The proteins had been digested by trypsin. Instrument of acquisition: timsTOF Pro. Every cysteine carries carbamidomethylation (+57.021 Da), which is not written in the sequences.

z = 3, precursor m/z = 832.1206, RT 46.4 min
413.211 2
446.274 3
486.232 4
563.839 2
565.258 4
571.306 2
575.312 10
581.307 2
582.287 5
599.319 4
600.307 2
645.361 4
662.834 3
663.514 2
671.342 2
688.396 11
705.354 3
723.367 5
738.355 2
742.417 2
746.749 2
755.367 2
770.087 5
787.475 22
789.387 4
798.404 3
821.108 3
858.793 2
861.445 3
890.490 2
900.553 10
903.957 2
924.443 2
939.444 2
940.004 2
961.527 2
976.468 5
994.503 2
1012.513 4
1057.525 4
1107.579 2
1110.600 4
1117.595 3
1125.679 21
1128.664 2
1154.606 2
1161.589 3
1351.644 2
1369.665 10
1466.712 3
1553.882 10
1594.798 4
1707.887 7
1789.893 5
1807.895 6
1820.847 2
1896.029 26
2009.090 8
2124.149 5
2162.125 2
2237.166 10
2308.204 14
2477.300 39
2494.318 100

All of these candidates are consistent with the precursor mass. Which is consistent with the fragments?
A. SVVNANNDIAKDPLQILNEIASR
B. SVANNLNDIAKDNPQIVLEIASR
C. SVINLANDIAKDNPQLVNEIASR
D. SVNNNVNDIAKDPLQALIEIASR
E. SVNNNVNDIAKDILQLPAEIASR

Option B. Matched b and y ion counts: 5 for A, 21 for B, 5 for C, 7 for D and 5 for E.

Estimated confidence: confident
Marked peaks: 446.274 = y(4); 575.312 = y(5); 688.396 = y(6); 787.475 = y(7); 900.553 = y(8); 1125.679 = y(10); 1553.882 = y(14); 1896.029 = y(17); 2009.090 = y(18); 2237.166 = y(20); 2308.204 = y(21); 1154.606 = y(21) 2+; 770.087 = y(21) 3+; 486.232 = b(5); 599.319 = b(6); 1012.513 = b(10); 1369.665 = b(13); 1466.712 = b(14); 1594.798 = b(15); 1707.887 = b(16); 903.957 = b(17) 2+; 2162.125 = b(20); 940.004 = y(17)-NH3 2+; 1110.600 = y(20)-NH3 2+; 581.307 = b(6)-H2O; 582.287 = b(6)-NH3; 924.443 = b(9)-NH3; 994.503 = b(10)-H2O; 1351.644 = b(13)-H2O; 789.387 = b(15)-NH3 2+; 1789.893 = b(17)-NH3; 2494.318 = precursor